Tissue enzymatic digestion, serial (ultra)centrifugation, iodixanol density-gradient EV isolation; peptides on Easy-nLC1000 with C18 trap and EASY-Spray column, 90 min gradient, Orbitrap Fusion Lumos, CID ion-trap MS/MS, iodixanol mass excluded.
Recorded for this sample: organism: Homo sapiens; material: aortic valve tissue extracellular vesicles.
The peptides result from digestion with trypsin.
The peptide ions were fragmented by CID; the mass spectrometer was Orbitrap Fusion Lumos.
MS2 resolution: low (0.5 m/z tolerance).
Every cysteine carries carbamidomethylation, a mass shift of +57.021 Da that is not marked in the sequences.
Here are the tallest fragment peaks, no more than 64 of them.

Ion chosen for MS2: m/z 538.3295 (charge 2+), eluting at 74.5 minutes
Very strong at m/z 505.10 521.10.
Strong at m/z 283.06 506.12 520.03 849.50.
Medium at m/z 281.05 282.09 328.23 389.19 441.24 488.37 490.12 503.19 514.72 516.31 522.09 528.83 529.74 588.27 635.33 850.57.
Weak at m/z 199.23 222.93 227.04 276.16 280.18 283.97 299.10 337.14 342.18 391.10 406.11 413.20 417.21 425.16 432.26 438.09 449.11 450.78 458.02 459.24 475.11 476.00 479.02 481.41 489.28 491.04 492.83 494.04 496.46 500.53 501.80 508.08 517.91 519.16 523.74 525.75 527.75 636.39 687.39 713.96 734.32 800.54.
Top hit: LLDVFVLTR
Assignment confidence: probable
Elemental formula: C51H86N12O13
Precursor error: +0.7 ppm
Bonds covered: 6 of 8
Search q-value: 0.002
Protein match: SUN domain-containing protein 2 (SUN2, Q9UH99)
Taxon: Homo sapiens
Peptide ends: one end was not made by the enzyme
Order taken from the database: T8-R9
Fragment assignments: 199.23 a2, 227.04 b2, 276.16 y2, 342.18 b3, 389.19 y3, 413.20 a4, 441.24 b4, 488.37 y4, 489.28 y4+i, 588.27 b5, 635.33 y5, 636.39 y5+i, 687.39 b6, 800.54 b7, 849.50 y7, 850.57 y7+i